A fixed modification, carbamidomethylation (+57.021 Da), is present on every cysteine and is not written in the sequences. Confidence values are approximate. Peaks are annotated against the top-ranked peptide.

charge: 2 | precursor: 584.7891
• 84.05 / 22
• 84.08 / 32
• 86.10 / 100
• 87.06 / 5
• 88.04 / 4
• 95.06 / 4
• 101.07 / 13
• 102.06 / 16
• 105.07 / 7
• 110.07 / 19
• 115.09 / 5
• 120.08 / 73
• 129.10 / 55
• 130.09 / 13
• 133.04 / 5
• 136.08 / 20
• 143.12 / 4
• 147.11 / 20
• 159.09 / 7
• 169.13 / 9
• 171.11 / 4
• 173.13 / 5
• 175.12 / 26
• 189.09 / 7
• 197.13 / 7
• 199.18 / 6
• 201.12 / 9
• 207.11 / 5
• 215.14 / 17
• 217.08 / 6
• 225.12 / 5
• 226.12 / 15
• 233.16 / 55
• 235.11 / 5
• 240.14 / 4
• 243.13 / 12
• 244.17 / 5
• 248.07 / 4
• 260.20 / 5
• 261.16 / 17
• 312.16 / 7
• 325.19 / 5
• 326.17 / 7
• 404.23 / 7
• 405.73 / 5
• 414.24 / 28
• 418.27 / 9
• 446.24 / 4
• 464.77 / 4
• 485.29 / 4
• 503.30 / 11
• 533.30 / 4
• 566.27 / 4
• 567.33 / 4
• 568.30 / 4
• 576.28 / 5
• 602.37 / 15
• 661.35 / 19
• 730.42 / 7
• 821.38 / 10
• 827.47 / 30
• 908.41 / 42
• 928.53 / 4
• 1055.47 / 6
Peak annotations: 84.08 = imm. K-NH3, 86.10 = imm. L/I, 88.04 = imm. D, 120.08 = imm. F, 129.10 = y1-H2O, 130.09 = y1-NH3, 133.04 = imm. C(cam), 147.11 = y1, 197.13 = internal TL-H2O, 207.11 = internal FS-CO, 215.14 = internal TL, 233.16 = a2, 235.11 = internal FS, 248.07 = internal SC, 260.20 = y2, 261.16 = b2, 418.27 = y4, 661.35 = y7, 821.38 = y8, 908.41 = y9, 1055.47 = y10
Ranking: {"LFSCGADGTLK": 0.99}
PTMs: only the fixed ones
Chemical formula: C50H81N13O17S
Precursor error: +3.6 ppm
Backbone bonds with an ion: 7 of 10
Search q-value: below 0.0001

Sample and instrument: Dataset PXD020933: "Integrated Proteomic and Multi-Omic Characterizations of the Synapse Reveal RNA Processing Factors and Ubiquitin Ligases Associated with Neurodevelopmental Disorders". The study's record names Homo sapiens and Mus musculus. For digestion, trypsin was used. These are HCD spectra acquired on Q Exactive.